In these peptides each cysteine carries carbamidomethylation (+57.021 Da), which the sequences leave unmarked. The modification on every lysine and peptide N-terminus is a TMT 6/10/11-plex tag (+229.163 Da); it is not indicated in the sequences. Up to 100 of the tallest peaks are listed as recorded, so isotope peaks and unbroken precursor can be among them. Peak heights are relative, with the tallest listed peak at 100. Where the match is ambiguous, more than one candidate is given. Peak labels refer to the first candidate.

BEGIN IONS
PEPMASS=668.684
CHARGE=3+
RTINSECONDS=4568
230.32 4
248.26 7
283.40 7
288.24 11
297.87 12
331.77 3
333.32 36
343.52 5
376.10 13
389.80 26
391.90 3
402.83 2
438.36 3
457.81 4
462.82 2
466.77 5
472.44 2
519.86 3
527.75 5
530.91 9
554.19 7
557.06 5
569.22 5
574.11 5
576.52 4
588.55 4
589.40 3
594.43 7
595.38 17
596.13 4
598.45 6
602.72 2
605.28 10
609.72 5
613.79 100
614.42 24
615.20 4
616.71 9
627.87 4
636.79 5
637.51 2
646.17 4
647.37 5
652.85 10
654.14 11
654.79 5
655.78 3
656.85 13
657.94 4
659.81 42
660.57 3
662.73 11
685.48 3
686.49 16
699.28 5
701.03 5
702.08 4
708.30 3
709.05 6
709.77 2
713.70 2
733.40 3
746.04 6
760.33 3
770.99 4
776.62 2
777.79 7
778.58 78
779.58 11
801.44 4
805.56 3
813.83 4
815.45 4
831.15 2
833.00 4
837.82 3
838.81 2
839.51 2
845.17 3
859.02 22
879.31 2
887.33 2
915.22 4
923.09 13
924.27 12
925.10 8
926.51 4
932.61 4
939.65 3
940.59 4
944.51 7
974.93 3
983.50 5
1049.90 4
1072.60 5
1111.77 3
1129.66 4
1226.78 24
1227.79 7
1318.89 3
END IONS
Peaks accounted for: y2 +IR at 288.24; y5 +PWD at 686.49; y6 +E at 815.45; y7 +E at 944.51; y8 +Q at 1072.60; y9 +G at 1129.66; y10 +P at 1226.78; y10^2+ at 613.79; b3 +HQV at 594.43; b3^2+ at 297.87; b4^2+ +A at 333.32; b5 +L at 778.58; b5^2+ at 389.80; b7 +PG at 932.61; b8^2+ +Q at 530.91; b9^2+ +E at 595.38; b10 +E at 1318.89; b10^2+ at 659.81; b13^2+ +PWD at 859.02; parent-18^3+ at 662.73; b5 isotope at 779.58; y10 isotope at 1227.79
Possible identities:
  HQVALPGQEEPWDIR (prob. 99%)
Modified residues: only the fixed ones; Formula: C87[13C]4H139N24[15N]O26; Calculated mass: 2003.0428 Da; Explained intensity: 55%; Bonds covered: 9 of 14; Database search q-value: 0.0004; Source protein: Ubiquitin-related modifier 1 (Urm1, Q9D2P4); Observed mass: 2003.030 Da; Residues whose order the peaks leave open: H1-V3, P11-D13, I14-R15

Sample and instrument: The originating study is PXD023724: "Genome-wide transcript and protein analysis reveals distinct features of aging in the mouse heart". organism=Mus musculus. Conditions of this sample: strain: Diversity Outbred; material: heart; mixed in run: 10 mice of ages 6, 12 and 18 months, both sexes. Digestion was done with trypsin. Instrument: Orbitrap Fusion, CID. Fragment masses are of low resolution, good to about 0.5 m/z.